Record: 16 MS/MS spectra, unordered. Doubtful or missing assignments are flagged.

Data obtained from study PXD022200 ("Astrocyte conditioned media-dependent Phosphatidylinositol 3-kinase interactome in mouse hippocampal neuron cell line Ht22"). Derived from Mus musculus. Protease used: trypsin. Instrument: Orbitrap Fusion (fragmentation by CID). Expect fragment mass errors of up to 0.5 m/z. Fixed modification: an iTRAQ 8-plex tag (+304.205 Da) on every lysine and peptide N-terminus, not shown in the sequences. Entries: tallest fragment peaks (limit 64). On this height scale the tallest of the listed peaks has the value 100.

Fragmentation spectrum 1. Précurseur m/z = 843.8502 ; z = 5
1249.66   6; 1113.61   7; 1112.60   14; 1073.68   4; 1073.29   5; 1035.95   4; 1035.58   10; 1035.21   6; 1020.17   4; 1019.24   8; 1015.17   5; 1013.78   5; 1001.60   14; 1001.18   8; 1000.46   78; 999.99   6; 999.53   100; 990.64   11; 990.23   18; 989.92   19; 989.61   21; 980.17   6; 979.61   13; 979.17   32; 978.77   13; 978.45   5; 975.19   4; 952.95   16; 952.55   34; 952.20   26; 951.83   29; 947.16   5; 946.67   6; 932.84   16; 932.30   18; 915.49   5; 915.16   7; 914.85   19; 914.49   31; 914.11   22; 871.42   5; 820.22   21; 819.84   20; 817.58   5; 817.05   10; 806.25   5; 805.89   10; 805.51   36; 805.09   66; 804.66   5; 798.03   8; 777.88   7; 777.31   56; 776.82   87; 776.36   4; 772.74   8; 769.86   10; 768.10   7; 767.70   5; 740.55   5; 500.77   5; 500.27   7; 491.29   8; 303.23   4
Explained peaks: 303.23 y2, 999.53 y8, 500.27 y8(2+), 1112.60 y9, 1249.66 y10, 491.29 b2, 817.05 b13(3+), 914.49 b15(3+), 952.20 b16(3+), 989.61 b17(3+), 1035.58 b18(3+), 1113.61 y9 M+1
Call: ADNKFNKEQQNAFYEILHLPNLNEEQR (probable)

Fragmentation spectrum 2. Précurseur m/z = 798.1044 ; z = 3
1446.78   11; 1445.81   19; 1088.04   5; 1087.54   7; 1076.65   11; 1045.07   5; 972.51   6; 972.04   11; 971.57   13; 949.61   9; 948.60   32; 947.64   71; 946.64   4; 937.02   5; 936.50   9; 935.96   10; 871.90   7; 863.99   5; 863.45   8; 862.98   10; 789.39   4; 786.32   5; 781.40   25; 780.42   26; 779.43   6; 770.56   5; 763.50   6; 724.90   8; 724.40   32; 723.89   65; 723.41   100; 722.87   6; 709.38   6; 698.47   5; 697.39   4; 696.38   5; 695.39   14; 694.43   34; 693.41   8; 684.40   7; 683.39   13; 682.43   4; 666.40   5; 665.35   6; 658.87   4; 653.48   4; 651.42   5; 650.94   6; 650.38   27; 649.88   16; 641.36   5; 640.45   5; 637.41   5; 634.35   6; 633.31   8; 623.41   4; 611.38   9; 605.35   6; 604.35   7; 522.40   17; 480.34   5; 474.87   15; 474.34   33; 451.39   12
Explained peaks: 451.39 y1, 522.40 y2, 650.38 y3, 763.50 y4, 947.64 y6, 474.34 y6(2+), 1076.65 y7, 623.41 b8(2+), 658.87 b9(2+), 1445.81 b10, 723.41 b10(2+), 871.90 b13(2+), 935.96 b14(2+), 971.57 b15(2+), 649.88 b9-H2O(2+), 862.98 b13-H2O(2+), 948.60 y6 M+1, 1446.78 b10 M+1
Call: MHILEETSAEPSLQAK (probable)

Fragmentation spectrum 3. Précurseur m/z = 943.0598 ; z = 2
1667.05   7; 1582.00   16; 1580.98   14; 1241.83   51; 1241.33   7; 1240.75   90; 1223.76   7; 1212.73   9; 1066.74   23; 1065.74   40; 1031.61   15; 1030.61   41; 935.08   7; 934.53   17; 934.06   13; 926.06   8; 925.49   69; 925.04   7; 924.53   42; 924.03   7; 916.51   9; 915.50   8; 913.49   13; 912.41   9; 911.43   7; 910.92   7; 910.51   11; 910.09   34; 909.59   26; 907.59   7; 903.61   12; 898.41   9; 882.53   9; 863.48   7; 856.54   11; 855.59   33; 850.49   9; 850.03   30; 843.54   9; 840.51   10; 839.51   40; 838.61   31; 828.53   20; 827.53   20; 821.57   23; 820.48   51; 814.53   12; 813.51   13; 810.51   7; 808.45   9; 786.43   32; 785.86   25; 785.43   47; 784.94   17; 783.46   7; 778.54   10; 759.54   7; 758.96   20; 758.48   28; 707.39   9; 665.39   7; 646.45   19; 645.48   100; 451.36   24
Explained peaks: 451.36 y1, 645.48 y3, 758.48 y4, 855.59 y5, 1065.74 y7, 707.39 b4, 820.48 b5, 1030.61 b7, 1240.75 b9, 838.61 y5-NH3, 1223.76 b9-NH3, 1212.73 a9, 934.06 parent-H2O(2+), 646.45 y3 M+1, 821.57 b5 M+1, 856.54 y5 M+1, 1031.61 b7 M+1, 1066.74 y7 M+1
Call: NSSNLPLPLPPK (confident)

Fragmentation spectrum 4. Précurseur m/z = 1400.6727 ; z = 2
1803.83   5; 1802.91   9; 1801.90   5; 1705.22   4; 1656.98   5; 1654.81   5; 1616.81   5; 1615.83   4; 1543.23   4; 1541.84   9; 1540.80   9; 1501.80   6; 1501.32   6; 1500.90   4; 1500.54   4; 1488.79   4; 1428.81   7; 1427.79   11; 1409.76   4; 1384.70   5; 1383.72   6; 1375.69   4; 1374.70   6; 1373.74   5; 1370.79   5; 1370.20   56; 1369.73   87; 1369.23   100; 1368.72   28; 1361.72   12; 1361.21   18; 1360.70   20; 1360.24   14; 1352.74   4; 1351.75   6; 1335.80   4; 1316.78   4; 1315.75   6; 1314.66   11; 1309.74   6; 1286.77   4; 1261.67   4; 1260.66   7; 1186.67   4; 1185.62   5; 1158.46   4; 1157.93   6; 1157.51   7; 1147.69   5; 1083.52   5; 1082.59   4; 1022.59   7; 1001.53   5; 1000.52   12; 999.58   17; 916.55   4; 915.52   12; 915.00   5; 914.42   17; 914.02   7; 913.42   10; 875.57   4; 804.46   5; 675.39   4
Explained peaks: 675.39 y5, 999.58 y8, 1260.66 y10, 1373.74 y11, 1615.83 y13, 804.46 b4, 875.57 b5, 1022.59 b6, 1185.62 b7, 1314.66 b8, 1427.79 b9, 1540.80 b10, 1654.81 b11, 1801.90 b12, 1409.76 b9-H2O, 1286.77 a8, 1000.52 y8 M+1, 1186.67 b7 M+1, 1261.67 y10 M+1, 1315.75 b8 M+1, 1428.81 b9 M+1, 1541.84 b10 M+1
Call: EQQNAFYEILNM(ox)PNLNEEQR (probable)

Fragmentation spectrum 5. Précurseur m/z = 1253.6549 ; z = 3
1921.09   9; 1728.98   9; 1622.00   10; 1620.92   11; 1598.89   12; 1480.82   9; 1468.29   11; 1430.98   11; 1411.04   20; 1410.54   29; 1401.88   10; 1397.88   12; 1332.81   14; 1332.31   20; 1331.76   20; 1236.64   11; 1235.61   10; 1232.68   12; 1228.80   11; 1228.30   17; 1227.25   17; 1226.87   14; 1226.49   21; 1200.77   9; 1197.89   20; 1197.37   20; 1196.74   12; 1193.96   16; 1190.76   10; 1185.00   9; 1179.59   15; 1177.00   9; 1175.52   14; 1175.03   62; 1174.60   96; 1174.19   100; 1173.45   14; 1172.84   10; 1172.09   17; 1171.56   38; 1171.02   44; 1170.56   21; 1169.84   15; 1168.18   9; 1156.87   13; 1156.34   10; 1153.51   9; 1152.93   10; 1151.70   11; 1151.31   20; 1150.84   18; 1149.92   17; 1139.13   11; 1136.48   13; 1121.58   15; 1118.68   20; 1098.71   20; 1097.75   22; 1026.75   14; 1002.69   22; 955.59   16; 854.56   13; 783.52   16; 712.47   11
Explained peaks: 712.47 y3, 783.52 y4, 854.56 y5, 955.59 y6, 1026.75 y7, 1097.75 y8, 1196.74 y9, 1397.88 y11, 1598.89 y13, 1002.69 b7, 1190.76 b9, 1620.92 b13, 1331.76 b23(2+), 1172.84 b9-H2O or b20-H2O(2+), 1622.00 b13 M+1
Call: SGLIEVVSTSETIADIQLNSSNVAATAAFNK (probable)

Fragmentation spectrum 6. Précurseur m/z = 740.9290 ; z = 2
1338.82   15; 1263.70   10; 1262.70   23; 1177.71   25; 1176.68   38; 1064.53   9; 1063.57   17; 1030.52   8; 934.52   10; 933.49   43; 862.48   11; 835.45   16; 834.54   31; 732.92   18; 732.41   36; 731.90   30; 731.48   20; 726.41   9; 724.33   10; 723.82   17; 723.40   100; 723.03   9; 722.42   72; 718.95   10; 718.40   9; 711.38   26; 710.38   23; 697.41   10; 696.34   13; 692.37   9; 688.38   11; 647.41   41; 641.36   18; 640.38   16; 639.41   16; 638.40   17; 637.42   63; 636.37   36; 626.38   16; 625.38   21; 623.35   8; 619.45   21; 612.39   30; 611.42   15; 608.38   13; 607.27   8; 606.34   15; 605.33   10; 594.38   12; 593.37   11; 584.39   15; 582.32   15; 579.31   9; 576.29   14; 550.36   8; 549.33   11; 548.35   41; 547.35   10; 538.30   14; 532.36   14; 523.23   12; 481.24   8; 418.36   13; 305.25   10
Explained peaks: 548.35 y2, 619.45 y3, 834.54 y5, 1063.57 y7, 418.36 b1, 532.36 b2, 647.41 b3, 862.48 b5, 933.49 b6, 1030.52 b7, 732.41 parent-H2O(2+), 549.33 y2 M+1, 835.45 y5 M+1, 934.52 b6 M+1, 1064.53 y7 M+1
Call: LNDSQAPK (likely)

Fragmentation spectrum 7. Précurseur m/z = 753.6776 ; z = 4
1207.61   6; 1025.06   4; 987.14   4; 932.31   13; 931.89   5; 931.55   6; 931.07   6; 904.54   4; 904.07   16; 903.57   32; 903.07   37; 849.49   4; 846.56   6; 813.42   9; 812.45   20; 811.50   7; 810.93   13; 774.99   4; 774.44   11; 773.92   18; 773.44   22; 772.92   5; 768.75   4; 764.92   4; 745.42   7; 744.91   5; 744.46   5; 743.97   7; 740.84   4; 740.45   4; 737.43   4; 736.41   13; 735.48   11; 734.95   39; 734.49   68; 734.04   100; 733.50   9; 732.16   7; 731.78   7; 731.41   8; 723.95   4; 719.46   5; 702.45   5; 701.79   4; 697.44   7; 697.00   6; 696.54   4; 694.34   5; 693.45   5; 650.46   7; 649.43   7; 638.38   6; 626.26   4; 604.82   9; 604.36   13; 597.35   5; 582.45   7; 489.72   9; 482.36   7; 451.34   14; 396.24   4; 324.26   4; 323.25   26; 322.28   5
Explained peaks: 451.34 y1, 582.45 y2, 697.44 y3, 812.45 y4, 1207.61 y8, 604.36 y8(2+), 696.54 y10(2+), 1025.06 y14(2+), 734.04 b9(2+), 810.93 b11(2+), 846.56 b12(2+), 903.07 b13(2+), 987.14 b15(2+), 773.44 y12(2+) or b10-H2O(2+), 813.42 y4 M+1
Call: QSSTALAAKPGALPANLDDMK (confident)

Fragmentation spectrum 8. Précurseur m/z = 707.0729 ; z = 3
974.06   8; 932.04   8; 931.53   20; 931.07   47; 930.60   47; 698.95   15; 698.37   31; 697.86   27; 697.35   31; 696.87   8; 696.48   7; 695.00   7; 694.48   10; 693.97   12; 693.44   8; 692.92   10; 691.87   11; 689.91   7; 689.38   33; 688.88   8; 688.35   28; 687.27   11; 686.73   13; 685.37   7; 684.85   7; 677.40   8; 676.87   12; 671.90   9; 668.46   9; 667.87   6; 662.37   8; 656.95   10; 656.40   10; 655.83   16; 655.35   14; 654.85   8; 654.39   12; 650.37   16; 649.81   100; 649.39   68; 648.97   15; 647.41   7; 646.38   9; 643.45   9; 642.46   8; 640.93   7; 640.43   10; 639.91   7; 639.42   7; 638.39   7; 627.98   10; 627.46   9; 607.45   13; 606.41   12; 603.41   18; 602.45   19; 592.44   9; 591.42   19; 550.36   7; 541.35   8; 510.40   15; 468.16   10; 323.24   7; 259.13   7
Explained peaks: no assignments
Call: no reliable match

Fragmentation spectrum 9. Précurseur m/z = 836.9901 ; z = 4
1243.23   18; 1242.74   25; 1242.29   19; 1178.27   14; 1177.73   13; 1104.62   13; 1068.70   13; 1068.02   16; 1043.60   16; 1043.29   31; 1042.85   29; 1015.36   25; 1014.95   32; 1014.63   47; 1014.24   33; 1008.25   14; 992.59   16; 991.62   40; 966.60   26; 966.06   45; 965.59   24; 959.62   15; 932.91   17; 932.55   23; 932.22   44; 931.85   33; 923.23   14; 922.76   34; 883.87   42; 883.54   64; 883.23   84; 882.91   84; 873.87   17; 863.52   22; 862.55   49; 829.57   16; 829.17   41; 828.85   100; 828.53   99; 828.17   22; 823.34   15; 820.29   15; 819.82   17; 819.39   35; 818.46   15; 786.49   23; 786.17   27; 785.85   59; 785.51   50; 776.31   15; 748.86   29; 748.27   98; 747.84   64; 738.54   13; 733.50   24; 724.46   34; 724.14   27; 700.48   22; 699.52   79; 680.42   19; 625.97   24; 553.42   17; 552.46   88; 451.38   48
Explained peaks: 451.38 y1, 552.46 y2, 699.52 y3, 862.55 y4, 991.62 y5, 1104.62 y6, 625.97 b6(2+), 724.46 b11(3+), 1177.73 b13(2+), 785.85 b13(3+), 1242.29 b14(2+), 828.85 b14(3+), 883.23 b15(3+), 932.22 b16(3+), 553.42 y2 M+1, 700.48 y3 M+1, 863.52 y4 M+1, 992.59 y5 M+1
Call: KTLALDKTEQEALEYFTK (probable)

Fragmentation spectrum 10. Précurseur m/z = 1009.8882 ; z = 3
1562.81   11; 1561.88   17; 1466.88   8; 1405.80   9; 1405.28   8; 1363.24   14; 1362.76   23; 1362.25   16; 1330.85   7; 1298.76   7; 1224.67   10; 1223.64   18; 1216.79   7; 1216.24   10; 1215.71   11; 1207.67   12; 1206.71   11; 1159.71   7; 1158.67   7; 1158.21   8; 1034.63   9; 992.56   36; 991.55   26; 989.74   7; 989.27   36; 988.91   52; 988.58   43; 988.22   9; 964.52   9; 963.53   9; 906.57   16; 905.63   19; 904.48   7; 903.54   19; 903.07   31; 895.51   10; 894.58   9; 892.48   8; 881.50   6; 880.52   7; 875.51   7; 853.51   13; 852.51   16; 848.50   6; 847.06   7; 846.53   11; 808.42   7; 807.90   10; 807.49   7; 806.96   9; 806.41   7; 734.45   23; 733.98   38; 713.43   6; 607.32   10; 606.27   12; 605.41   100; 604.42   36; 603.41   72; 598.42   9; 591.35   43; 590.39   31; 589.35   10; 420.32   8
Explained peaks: 598.42 y2, 713.43 y3, 1223.64 y8, 1561.88 y12, 807.90 y18(3+), 892.48 b6, 963.53 b7, 1034.63 b8, 1466.88 b9, 733.98 b9(2+), 846.53 b12(2+), 903.07 b13(2+), 1158.21 b18(2+), 1215.71 b19(2+), 988.58 y13-H2O(2+), 589.35 b3-H2O, 590.39 b3-NH3, 875.51 b6-NH3, 1206.71 b19-H2O(2+) or y8-NH3, 1224.67 y8 M+1, 1562.81 y12 M+1
Call: QSSTALAAKPGALPANLDDM(ox)K (likely)

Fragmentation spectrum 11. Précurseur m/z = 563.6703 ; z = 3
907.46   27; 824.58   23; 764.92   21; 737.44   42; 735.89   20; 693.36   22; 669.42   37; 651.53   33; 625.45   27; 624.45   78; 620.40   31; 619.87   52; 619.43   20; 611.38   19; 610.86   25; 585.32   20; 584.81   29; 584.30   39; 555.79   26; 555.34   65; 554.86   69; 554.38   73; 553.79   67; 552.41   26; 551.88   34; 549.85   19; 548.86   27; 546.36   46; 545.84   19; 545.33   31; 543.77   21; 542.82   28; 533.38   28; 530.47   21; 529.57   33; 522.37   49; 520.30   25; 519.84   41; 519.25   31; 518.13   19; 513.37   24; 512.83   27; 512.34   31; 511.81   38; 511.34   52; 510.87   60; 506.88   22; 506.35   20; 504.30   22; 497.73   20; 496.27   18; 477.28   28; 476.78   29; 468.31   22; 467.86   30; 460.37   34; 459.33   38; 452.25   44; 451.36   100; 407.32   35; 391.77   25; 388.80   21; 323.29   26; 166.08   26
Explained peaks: 451.36 y1, 522.37 y2, 669.42 y3, 476.78 y6(2+), 737.44 b1, 510.87 b4(2+), 584.30 b5(2+), 619.87 b6(2+), 504.30 y2-H2O, 610.86 b6-H2O(2+)
Call: KEPGM(ox)AK (unlikely)

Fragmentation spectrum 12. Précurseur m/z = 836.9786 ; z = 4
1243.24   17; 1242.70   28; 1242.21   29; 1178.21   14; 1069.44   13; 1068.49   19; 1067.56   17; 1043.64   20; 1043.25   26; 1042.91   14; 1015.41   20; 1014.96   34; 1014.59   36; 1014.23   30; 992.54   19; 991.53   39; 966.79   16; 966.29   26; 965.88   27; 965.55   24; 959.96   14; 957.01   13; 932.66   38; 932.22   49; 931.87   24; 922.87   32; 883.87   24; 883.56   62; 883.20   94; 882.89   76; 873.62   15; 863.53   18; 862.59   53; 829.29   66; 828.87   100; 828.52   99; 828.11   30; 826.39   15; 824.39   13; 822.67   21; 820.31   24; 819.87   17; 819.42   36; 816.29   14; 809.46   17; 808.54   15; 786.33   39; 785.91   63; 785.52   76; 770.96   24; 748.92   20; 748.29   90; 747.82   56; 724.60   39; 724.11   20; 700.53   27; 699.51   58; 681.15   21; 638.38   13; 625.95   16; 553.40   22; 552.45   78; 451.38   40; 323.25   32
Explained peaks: 451.38 y1, 552.45 y2, 699.51 y3, 862.59 y4, 991.53 y5, 625.95 b6(2+), 957.01 b9(2+), 747.82 b12(3+), 785.52 b13(3+), 1242.21 b14(2+), 828.87 b14(3+), 883.20 b15(3+), 932.22 b16(3+), 965.88 b17(3+), 553.40 y2 M+1, 700.53 y3 M+1, 863.53 y4 M+1, 992.54 y5 M+1
Call: KTLALDKTEQEALEYFTK (likely)

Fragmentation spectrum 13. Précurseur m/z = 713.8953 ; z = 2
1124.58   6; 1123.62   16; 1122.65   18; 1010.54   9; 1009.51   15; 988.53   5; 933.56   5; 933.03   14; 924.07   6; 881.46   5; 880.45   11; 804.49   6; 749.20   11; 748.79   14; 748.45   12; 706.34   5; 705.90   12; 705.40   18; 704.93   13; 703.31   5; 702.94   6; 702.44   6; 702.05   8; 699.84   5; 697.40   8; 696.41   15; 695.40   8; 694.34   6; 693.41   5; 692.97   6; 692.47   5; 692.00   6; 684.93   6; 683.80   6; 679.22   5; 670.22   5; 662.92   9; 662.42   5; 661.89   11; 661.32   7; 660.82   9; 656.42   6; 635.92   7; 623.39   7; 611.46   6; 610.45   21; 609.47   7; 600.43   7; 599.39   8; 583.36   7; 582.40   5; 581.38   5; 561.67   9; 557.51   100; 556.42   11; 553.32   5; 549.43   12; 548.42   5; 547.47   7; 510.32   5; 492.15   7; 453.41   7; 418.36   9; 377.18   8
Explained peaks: 510.32 y4, 623.39 y5, 880.45 y7, 1009.51 y8, 418.36 b1, 547.47 b2, 804.49 b4, 988.53 b6, 704.93 parent-H2O(2+), 881.46 y7 M+1, 1010.54 y8 M+1
Call: LEQEIATYR (probable)

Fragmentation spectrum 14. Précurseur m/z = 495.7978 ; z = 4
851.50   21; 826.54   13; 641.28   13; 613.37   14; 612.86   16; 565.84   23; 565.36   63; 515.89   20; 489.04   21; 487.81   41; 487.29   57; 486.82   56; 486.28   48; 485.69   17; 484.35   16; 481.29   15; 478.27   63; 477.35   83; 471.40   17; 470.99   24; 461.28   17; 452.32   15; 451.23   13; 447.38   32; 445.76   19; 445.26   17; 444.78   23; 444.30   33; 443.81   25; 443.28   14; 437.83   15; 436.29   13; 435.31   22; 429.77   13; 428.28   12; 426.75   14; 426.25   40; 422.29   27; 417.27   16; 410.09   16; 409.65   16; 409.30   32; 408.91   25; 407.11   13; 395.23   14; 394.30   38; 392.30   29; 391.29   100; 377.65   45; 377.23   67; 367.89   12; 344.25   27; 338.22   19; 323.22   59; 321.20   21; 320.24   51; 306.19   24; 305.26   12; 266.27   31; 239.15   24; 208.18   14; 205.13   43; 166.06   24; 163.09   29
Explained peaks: 306.19 y2, 641.28 y5, 377.65 y6(2+), 851.50 y7, 426.25 y7(2+), 437.83 b2(2+), 515.89 b4(2+), 565.36 b5(2+), 447.38 b7(3+), 451.23 y3-H2O
Call: KHGVVPLATYMR (possible)

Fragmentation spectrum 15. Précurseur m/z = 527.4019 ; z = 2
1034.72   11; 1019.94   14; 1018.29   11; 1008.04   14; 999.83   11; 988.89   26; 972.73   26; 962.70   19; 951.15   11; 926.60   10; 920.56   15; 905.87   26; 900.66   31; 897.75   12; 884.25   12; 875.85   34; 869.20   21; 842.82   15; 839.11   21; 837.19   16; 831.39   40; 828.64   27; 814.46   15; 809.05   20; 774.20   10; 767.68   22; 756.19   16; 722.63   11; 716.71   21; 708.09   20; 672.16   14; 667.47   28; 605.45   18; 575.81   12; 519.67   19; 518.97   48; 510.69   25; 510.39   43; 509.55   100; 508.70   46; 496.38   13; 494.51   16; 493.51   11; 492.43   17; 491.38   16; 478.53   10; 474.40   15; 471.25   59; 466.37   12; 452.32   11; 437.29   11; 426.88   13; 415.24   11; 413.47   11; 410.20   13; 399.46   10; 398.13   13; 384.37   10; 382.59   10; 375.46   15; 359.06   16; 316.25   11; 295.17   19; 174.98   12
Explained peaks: no assignments
Call: unidentified

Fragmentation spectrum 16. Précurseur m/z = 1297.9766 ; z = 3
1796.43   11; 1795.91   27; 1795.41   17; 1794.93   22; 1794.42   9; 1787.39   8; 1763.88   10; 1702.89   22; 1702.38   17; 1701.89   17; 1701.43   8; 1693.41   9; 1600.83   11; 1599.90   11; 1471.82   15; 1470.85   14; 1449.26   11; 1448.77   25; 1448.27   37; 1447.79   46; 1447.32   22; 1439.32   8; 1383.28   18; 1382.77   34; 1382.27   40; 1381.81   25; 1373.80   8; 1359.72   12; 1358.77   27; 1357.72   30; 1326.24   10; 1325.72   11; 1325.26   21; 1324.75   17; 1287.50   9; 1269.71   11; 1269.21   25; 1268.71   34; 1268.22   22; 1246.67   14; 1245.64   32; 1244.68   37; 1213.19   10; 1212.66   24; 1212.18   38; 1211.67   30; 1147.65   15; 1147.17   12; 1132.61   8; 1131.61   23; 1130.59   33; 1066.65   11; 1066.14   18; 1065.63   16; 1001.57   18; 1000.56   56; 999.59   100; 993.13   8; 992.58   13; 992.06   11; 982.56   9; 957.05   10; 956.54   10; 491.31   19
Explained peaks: 999.59 y8, 1130.59 y9, 1244.68 y10, 1357.72 y11, 1470.85 y12, 1599.90 y13, 1701.43 y25(2+), 491.31 b2, 956.54 b11(2+), 992.06 b12(2+), 1065.63 b13(2+), 1147.17 b14(2+), 1211.67 b15(2+), 1268.22 b16(2+), 1324.75 b17(2+), 1381.81 b18(2+), 1447.32 b19(2+), 1795.41 b25(2+), 1000.56 y8 M+1, 1131.61 y9 M+1, 1245.64 y10 M+1, 1358.77 y11 M+1, 1471.82 y12 M+1, 1600.83 y13 M+1
Call: ADNNFNKEQQNAFYEILNMPNLNEEQR (probable)